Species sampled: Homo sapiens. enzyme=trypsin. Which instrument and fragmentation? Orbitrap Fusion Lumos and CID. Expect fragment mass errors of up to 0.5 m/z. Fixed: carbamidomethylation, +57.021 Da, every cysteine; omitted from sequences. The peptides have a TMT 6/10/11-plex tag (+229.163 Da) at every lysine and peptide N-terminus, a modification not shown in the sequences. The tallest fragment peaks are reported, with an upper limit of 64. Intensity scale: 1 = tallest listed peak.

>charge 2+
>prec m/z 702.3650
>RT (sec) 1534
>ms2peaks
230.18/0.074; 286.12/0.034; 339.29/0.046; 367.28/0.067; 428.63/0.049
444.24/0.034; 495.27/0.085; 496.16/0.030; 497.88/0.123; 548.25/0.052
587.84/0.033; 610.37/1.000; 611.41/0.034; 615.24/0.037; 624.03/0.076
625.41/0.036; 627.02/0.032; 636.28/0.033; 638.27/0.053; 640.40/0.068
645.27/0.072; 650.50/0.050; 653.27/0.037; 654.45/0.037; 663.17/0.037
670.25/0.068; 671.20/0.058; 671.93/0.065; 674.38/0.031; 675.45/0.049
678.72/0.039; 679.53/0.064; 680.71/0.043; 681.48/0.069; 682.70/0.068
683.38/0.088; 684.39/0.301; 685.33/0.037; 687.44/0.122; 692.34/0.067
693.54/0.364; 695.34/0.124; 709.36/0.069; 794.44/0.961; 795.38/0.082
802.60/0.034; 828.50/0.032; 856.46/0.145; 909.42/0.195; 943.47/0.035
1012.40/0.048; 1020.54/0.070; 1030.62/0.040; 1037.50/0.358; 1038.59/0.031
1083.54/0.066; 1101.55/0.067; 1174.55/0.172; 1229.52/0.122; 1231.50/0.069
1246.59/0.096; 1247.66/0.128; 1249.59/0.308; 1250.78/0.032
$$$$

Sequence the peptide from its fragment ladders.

Precursor neutral mass is 1402.715 Da (m/z 702.3650, charge state 2+).

y series read C-terminus first; origin at water plus a proton (19.018):
y? 548.25: +529.23 = a gap, left open
y? 695.34: +147.09 = F
y? 794.44: +99.10 = V
y? 909.42: +114.98 = D
y? 1037.50: +128.08 = Q
Step from the last y ion to MH+: 366.22 = H with the terminal +229.16

b ladder as read from the N-terminus, with a proton (1.007) as the base:
b1 367.28: +366.27 = H with the terminal +229.16
b2 495.27: +127.99 = Q
b3 610.37: +115.10 = D
b4 709.36: +98.99 = V
b5 856.46: +147.10 = F
b6 943.47: +87.01 = S
b7 1030.62: +87.15 = S
b8 1101.55: +70.93 = A
b9 1229.52: +127.97 = Q
From the end of the b ladder to the whole peptide (MH+, less water): 156.19 = R

The matching peptide is HQDVFSSAQR; 1402.716 Da is its calculated mass.

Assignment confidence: 0.99
Fragment ions: [(548.25, "y5"), (695.34, "y6 +F"), (794.44, "y7 +V"), (909.42, "y8 +D"), (1037.50, "y9 +Q"), (367.28, "b1 +H"), (495.27, "b2 +Q"), (610.37, "b3 +D"), (709.36, "b4 +V"), (856.46, "b5 +F"), (943.47, "b6 +S"), (1030.62, "b7 +S"), (1101.55, "b8 +A"), (1229.52, "b9 +Q"), (286.12, "y2-17"), (444.24, "y4-17"), (1020.54, "y9-17"), (692.34, "b4-17"), (1012.40, "b7-18"), (1083.54, "b8-18"), (828.50, "a5"), (693.54, "parent-18^2"), (496.16, "b2 13C"), (611.41, "b3 13C"), (795.38, "y7 13C"), (1038.59, "y9 13C")]